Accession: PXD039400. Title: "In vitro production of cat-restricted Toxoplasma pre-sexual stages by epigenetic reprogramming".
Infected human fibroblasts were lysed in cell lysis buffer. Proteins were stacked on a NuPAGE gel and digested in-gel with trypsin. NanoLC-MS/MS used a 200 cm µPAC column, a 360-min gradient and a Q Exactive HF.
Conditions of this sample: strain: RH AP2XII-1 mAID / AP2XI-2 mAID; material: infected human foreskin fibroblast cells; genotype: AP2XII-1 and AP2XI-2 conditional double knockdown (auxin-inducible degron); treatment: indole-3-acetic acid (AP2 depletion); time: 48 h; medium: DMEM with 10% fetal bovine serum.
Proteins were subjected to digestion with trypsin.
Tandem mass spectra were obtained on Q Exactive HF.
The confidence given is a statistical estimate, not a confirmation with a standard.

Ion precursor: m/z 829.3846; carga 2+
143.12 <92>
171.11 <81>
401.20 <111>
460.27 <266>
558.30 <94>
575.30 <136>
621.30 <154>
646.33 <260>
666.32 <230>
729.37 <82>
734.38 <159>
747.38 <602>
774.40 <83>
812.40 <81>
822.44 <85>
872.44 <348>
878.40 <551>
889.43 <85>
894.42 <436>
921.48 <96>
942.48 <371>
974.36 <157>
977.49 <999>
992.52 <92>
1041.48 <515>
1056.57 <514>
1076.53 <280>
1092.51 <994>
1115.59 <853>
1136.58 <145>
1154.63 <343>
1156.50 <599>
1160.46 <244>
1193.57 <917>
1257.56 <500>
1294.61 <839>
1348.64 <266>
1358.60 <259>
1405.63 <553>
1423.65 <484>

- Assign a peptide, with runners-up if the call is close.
  AVETTDFM[+15.9949]TADWVR
Estimated probability: 99%

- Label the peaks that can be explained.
  a2 at 143.12, b2 at 171.11, b4 at 401.20, y3 at 460.27, y4 at 575.30, y5 at 646.33, y6-H2O at 729.37, y6 at 747.38, y7 at 894.42, y8-CH4SO at 977.49, y8 at 1041.48, y9-CH4SO at 1092.51, y9 at 1156.50, y10-CH4SO at 1193.57, y10 at 1257.56, y11-CH4SO at 1294.61, y11 at 1358.60, y12-CH4SO at 1423.65

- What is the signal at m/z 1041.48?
  The peak at m/z 1041.48 is y8: the last 8 residues (FMTADWVR), charge 1+.

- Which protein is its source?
  GMP synthase [glutamine-hydrolyzing] (BN1205_025130, A0A0F7UX22, Toxoplasma gondii), residues 547 to 560; it is shared, with other genes numbering 1.

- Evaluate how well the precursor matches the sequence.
  We calculate m/z 829.3800, so the error is +5.6 ppm.

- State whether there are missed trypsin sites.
  No missed sites.